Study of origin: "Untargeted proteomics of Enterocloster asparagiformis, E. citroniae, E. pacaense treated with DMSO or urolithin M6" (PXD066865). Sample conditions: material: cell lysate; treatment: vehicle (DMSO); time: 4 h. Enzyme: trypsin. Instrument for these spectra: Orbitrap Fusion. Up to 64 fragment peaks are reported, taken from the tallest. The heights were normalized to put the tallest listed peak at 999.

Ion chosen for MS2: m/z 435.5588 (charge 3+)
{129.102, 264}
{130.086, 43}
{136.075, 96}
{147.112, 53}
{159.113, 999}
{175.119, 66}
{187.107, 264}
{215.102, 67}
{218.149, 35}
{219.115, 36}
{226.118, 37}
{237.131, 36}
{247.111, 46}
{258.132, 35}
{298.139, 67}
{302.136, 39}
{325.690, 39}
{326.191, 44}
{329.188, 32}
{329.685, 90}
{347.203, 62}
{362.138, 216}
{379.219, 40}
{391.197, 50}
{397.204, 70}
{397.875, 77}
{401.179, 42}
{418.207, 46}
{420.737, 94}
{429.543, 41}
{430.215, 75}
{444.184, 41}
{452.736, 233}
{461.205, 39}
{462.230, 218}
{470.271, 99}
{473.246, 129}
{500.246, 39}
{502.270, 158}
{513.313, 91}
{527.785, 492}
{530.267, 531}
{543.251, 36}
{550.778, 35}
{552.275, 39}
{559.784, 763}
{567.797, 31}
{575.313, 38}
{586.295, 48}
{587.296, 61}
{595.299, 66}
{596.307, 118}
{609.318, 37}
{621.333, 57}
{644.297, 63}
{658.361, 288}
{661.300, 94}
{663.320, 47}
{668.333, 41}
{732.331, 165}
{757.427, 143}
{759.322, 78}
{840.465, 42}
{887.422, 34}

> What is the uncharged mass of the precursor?
1303.655 Da, calculated as (m/z − 1.00728) × 3.

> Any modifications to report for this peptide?
Yes. To be listed: oxidation on M5.

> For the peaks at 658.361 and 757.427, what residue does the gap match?
Here the gap is 99.066, a match for valine (V) with its residue mass of 99.068.

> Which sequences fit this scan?
SVDVM[Oxidation]VKGPGSGR [confident, 99%]

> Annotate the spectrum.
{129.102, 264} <unknown>
{130.086, 43} <unknown>
{136.075, 96} <unknown>
{147.112, 53} <unknown>
{159.113, 999} <a2>
{175.119, 66} <y1>
{187.107, 264} <b2>
{215.102, 67} <VD internal>
{218.149, 35} <unknown>
{219.115, 36} <VM[Oxidation]-CO internal>
{226.118, 37} <unknown>
{237.131, 36} <unknown>
{247.111, 46} <VM[Oxidation] internal>
{258.132, 35} <unknown>
{298.139, 67} <unknown>
{302.136, 39} <b3>
{325.690, 39} <unknown>
{326.191, 44} <unknown>
{329.188, 32} <unknown>
{329.685, 90} <y7++>
{347.203, 62} <unknown>
{362.138, 216} <DVM[Oxidation] internal>
{379.219, 40} <y8++>
{391.197, 50} <unknown>
{397.204, 70} <unknown>
{397.875, 77} <unknown>
{401.179, 42} <unknown>
{418.207, 46} <unknown>
{420.737, 94} <y9-CH4SO++>
{429.543, 41} <unknown>
{430.215, 75} <unknown>
{444.184, 41} <unknown>
{452.736, 233} <y9++>
{461.205, 39} <VDVM[Oxidation] internal>
{462.230, 218} <unknown>
{470.271, 99} <y10-CH4SO++>
{473.246, 129} <y5>
{500.246, 39} <unknown>
{502.270, 158} <y10++>
{513.313, 91} <unknown>
{527.785, 492} <y11-CH4SO++>
{530.267, 531} <y6>
{543.251, 36} <unknown>
{550.778, 35} <y11-H2O++>
{552.275, 39} <unknown>
{559.784, 763} <y11++>
{567.797, 31} <unknown>
{575.313, 38} <unknown>
{586.295, 48} <unknown>
{587.296, 61} <unknown>
{595.299, 66} <unknown>
{596.307, 118} <unknown>
{609.318, 37} <y12++>
{621.333, 57} <unknown>
{644.297, 63} <unknown>
{658.361, 288} <y7>
{661.300, 94} <unknown>
{663.320, 47} <unknown>
{668.333, 41} <unknown>
{732.331, 165} <unknown>
{757.427, 143} <y8>
{759.322, 78} <unknown>
{840.465, 42} <y9-CH4SO>
{887.422, 34} <unknown>